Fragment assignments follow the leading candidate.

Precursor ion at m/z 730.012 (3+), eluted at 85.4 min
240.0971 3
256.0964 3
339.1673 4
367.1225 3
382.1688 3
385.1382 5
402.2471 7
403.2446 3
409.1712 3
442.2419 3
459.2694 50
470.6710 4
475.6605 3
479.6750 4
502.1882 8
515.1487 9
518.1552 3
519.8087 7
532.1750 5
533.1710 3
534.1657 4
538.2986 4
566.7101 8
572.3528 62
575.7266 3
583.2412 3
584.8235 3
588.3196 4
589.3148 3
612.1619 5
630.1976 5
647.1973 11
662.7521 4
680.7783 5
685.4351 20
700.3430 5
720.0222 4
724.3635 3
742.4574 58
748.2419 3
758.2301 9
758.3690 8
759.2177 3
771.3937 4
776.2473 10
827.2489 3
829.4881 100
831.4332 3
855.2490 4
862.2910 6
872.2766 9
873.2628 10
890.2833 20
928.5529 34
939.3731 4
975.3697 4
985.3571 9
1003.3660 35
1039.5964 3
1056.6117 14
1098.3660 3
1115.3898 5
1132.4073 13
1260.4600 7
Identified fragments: 402.2471 -> y(3); 442.2419 -> y(4)-17; 459.2694 -> y(4); 515.1487 -> b(4)-17; 519.8087 -> y(10)-18^2; 532.1750 -> b(4); 572.3528 -> y(5); 584.8235 -> y(11)-17^2; 647.1973 -> b(5); 685.4351 -> y(6); 742.4574 -> y(7); 748.2419 -> a(6); 758.2301 -> b(6)-18; 759.2177 -> b(6)-17; 776.2473 -> b(6); 829.4881 -> y(8); 862.2910 -> a(7); 872.2766 -> b(7)-18; 873.2628 -> b(7)-17; 890.2833 -> b(7); 928.5529 -> y(9); 975.3697 -> a(8); 985.3571 -> b(8)-18; 1003.3660 -> b(8); 1039.5964 -> y(10)-17; 1056.6117 -> y(10); 1115.3898 -> b(9)-17; 1132.4073 -> b(9); 1260.4600 -> b(10)
Best match: (fo)-ENEMDENLEQVSGIIGNLR (60%)
Observed mass: 2187.014 Da

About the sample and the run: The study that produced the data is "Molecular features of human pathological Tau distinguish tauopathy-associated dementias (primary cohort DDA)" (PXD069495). Organism: Homo sapiens. Cleaved with trypsin. Mass spectrometer used: timsTOF Pro.